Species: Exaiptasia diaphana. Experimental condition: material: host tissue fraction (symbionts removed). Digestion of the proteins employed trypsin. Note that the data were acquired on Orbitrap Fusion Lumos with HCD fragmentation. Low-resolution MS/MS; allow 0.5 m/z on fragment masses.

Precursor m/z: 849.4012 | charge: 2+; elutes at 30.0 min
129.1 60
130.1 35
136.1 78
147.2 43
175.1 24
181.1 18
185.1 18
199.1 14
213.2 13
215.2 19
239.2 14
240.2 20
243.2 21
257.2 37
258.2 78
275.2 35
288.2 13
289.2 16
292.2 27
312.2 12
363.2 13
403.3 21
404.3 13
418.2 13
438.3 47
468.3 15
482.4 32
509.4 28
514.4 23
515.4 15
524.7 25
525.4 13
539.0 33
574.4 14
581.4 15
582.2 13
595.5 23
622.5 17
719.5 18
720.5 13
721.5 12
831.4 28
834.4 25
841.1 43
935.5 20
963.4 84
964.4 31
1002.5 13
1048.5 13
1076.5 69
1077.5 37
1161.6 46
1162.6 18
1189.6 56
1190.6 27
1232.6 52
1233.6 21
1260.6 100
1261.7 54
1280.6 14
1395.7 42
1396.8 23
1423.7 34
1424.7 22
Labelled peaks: 1260.6 = b10; 963.4 = b7; 136.1 = imm(Y); 258.2 = y2-NH3; 1076.5 = b8; 129.1 = y1-H2O; 1189.6 = b9; 1261.7 = b10 isotope; 438.3 = y3; 147.2 = y1; 1077.5 = b8 isotope; 257.2 = y2-H2O; 275.2 = y2; 1423.7 = b11; 539.0 = b8++; 482.4 = b7++; 964.4 = b7 isotope; 509.4 = y4; 1190.6 = b9 isotope; 834.4 = b6; 595.5 = b9++; 1424.7 = b11 isotope; 403.3 = b3; 243.2 = b2; 215.2 = a2; 719.5 = b5 or y11-H2O++; 622.5 = y5; 1048.5 = a8
Interpretation: LEC[+57.0215]C[+57.0215]RDEILAYQK - almost certain, 99%
PTMs: carbamidomethylation on C3 and carbamidomethylation on C4; Calculated monoisotopic mass: 1696.7913 Da; Bonds covered: 9 of 12; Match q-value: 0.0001; Protein: Uncharacterized protein (A0A913WWE5); Species: Exaiptasia diaphana; Precursor neutral mass: 1696.788 Da